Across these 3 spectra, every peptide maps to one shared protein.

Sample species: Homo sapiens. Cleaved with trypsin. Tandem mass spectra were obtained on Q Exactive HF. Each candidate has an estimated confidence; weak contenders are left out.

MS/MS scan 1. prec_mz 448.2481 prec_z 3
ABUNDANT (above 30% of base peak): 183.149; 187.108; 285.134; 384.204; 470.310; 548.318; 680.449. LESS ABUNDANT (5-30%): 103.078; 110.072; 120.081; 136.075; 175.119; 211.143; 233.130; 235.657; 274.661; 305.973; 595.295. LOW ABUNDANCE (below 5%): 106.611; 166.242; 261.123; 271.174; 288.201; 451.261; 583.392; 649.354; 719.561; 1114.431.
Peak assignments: 175.119: y1, 288.201: y2, 451.261: y3, 548.318: y4, 274.661: y4^2, 649.354: y5, 285.134: b2, 384.204: b3, 595.295: b5, 271.174: y2-17, 233.130: internal PY-28, 261.123: internal PY, 110.072: imm(H), 120.081: imm(F), 136.075: imm(Y)
What it could be:
1. FHVPNVTPYIR: almost certain

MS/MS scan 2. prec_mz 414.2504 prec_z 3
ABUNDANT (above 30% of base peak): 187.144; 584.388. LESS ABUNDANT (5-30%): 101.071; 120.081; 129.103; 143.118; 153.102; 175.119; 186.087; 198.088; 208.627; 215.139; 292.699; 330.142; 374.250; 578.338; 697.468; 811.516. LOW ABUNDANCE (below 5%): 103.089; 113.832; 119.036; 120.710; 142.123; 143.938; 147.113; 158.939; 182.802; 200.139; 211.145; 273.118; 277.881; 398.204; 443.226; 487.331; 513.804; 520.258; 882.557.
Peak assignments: 175.119: y1, 374.250: y3, 487.331: y4, 584.388: y5, 292.699: y5^2, 697.468: y6, 811.516: y7, 882.557: y8, 513.804: y10^2, 215.139: b2, 187.144: a2, 186.087: internal AN, 200.139: internal AK, 211.145: internal LP, 273.118: internal SAN, 330.142: internal GSAN
What it could be:
1. TLGSANLPLAKR: almost certain

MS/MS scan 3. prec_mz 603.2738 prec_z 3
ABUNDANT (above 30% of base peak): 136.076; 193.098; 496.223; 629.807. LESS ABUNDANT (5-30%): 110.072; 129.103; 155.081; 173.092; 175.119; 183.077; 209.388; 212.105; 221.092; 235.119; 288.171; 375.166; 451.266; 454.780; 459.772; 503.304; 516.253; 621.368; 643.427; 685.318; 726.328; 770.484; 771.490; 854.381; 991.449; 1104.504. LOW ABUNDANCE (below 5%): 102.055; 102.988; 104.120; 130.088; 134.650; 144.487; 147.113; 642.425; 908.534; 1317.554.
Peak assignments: 175.119: y1, 451.266: y3, 726.328: y5, 854.381: y6, 991.449: y7, 496.223: y7^2, 1104.504: y8, 629.807: y10^2, 685.318: y11-18^2, 183.077: b2-18, 102.055: a1, 173.092: a2, 155.081: internal GP, 193.098: internal GY-28, 221.092: internal GY, 110.072: imm(H), 136.076: imm(Y)
What it could be:
1. EAGYEGPLHQC[Carbamidomethyl]DIYR: almost certain

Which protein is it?
Angiotensin-converting enzyme (ACE, P12821).

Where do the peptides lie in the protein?
TLGSANLPLAKR (126-137), FHVPNVTPYIR (519-529), EAGYEGPLHQCDIYR (547-561).

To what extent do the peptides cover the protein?
Sequence coverage: 38/1306 residues, 3%.